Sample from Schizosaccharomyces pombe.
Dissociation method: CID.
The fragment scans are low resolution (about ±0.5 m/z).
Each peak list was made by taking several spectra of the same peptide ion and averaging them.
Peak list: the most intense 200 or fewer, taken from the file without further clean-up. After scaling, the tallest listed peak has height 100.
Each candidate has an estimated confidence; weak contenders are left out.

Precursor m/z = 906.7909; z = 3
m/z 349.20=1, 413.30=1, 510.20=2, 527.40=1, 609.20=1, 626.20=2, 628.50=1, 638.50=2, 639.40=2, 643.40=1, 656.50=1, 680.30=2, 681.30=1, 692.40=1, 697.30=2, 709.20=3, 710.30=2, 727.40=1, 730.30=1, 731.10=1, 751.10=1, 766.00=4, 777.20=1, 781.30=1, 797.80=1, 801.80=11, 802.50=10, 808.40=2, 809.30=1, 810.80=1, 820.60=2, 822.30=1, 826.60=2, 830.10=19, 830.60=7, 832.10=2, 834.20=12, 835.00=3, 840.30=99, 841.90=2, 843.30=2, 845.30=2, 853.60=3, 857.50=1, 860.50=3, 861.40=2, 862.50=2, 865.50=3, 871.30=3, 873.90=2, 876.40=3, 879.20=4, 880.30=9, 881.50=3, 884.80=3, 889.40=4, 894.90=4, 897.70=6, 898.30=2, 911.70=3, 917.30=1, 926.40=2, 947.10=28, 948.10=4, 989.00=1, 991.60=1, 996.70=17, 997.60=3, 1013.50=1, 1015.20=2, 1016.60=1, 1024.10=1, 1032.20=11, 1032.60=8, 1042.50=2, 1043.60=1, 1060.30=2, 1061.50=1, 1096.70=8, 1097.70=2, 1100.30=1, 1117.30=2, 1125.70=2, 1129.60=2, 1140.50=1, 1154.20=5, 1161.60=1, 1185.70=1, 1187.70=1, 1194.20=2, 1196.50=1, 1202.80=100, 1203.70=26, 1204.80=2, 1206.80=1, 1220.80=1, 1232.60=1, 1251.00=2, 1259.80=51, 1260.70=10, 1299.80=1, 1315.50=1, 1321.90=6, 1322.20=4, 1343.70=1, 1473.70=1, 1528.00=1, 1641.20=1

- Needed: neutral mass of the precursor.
  Computed: 2717.351 Da. Method: (m/z − 1.00728) × 3.

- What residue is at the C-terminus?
  Lysine, symbol K.

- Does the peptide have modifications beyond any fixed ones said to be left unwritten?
  Negative.

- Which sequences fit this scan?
    SINPDEAVAYGAAVQAAVLTNKADSDK (confidence 0.99)

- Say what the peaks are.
  1202.80: y24^2+, 840.30: y25^3+, 1259.80: y25^2+, 947.10: y19^2+, 830.10: y17^2+, 996.70: y20^2+, 834.20: y25-H2O^3+, 1032.20: y21^2+, 801.80: y16^2+, 802.50: y24^3+, 880.30: b9-NH3, 1096.70: y22^2+, 1154.20: y23^2+, 766.00: y15^2+, 860.50: y8-H2O, 911.70: y18^2+, 808.40: b8-H2O, 1060.30: b10, 861.40: y8-H2O M+1, 1061.50: b10 M+1, 809.30: b8-H2O M+1

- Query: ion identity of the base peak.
  m/z 1202.80 is assigned as y24^2+, that is, the last 24 residues (PDEAVAYGAAVQAAVLTNKADSDK), charge 2+.

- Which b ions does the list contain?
  b10.

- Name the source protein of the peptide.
  Ribosome-associated molecular chaperone sks2 (sks2, Q10284), residues 364 to 390.